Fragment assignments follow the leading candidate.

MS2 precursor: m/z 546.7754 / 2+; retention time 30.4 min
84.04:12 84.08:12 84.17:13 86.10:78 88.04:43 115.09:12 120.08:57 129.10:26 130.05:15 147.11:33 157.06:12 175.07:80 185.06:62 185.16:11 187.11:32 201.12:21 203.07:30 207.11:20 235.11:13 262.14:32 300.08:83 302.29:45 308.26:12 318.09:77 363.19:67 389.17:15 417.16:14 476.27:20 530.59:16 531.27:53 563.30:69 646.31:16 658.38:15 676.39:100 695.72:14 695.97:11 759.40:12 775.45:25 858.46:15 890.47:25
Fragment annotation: 84.08 -> imm K-NH3 | 86.10 -> imm L/I | 88.04 -> a1 | 129.10 -> y1-H2O | 147.11 -> y1 | 175.07 -> a2 | 185.06 -> b2-H2O | 201.12 -> int LS | 203.07 -> b2 | 262.14 -> y2 | 300.08 -> b3-H2O | 318.09 -> b3 | 363.19 -> y3 | 389.17 -> a4 | 417.16 -> b4 | 476.27 -> y4 | 563.30 -> y5 | 658.38 -> y6-H2O | 676.39 -> y6 | 775.45 -> y7 | 890.47 -> y8
Possible identities:
  DSDVLSLTDK | 99%
Modified residues: none | Elemental formula: C45H77N11O20 | Theoretical neutral mass: 1091.5346 Da | Bond coverage: 8 of 9

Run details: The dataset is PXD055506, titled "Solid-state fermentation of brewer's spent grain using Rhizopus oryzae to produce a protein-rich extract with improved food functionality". Organisms in this study: Hordeum vulgare and Rhizopus arrhizus. Conditions of this sample: treatment: solid-state fermentation with Rhizopus oryzae; material: brewer's spent grain. Proteolysis was carried out with trypsin. Mass spectrometer Q Exactive HF, fragmentation HCD.